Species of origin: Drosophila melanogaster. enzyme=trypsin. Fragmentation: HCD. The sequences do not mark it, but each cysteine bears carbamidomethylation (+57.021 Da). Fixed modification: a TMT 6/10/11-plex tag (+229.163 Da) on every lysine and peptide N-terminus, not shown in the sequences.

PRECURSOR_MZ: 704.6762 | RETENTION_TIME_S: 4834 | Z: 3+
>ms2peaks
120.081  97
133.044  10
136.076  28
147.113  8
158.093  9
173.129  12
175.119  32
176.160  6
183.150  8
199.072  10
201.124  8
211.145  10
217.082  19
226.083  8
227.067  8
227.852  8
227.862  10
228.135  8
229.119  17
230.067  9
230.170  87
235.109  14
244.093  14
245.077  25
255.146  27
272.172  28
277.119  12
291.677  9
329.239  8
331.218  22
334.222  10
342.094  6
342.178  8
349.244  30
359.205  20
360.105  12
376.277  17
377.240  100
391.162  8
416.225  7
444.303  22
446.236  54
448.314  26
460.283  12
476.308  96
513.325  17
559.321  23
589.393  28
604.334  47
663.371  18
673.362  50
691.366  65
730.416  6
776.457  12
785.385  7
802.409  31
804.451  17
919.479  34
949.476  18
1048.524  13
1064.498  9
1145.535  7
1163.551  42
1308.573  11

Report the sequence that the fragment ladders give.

Precursor m/z 704.6762, charge 3+, neutral mass 2111.007 Da.

y-ion series, C-terminus onward, starting at 19.018 (water plus a proton):
y1 175.119: +156.101 = R
y2 272.172: +97.053 = P
y3 359.205: +87.033 = S
y4 446.236: +87.031 = S
y5 559.321: +113.085 = L/I
y6 673.362: +114.041 = N
y7 802.409: +129.047 = E
y8 949.476: +147.067 = F
y9 1064.498: +115.022 = D
y11 1308.573: +244.075 = a gap that fits D + E, or M(+15.99) + P (order open)
The whole peptide (MH+) lies 803.44 above the last y ion, matching an open gap

b series, reading in from the N-terminus, initial value a proton (1.007):
b1 331.218: +330.211 = T with the terminal +229.16
b2 444.303: +113.085 = L/I
b3 604.334: +160.031 = C(+57.02)
b4 691.366: +87.032 = S
b5 804.451: +113.085 = L/I
b6 919.479: +115.028 = D
b7 1048.524: +129.045 = E
b8 1163.551: +115.027 = D

TLCSIDEDFENLSSPR is the matched peptide, and its calculated mass is 2111.004 Da. The masses do not tell L from I, so that choice is not read from the ladders.

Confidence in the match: 99%
Matched peaks: 120.08 is imm. F, 133.04 is imm. C(cam), 158.09 is y1-NH3, 173.13 is SI-CO internal, 175.12 is y1, 201.12 is SI internal, 217.08 is DE-CO internal, 226.08 is EN-H2O internal, 227.07 is DE-H2O internal, 228.14 is NL internal, 229.12 is ID internal, 230.17 is intact tag, 244.09 is EN internal, 245.08 is DE internal, 255.15 is y2-NH3, 272.17 is y2, 277.12 is FE internal, 331.22 is b1, 342.09 is DED-H2O internal, 342.18 is y3-NH3, 359.21 is y3, 360.11 is DED internal, 391.16 is FEN internal, 444.30 is b2, 446.24 is y4, 559.32 is y5, 604.33 is b3, 663.37 is a4, 673.36 is y6, 691.37 is b4, 776.46 is a5, 785.39 is y7-NH3, 802.41 is y7, 804.45 is b5, 919.48 is b6, 949.48 is y8, 1048.52 is b7, 1064.50 is y9, 1145.54 is b8-H2O, 1163.55 is b8, 1308.57 is y11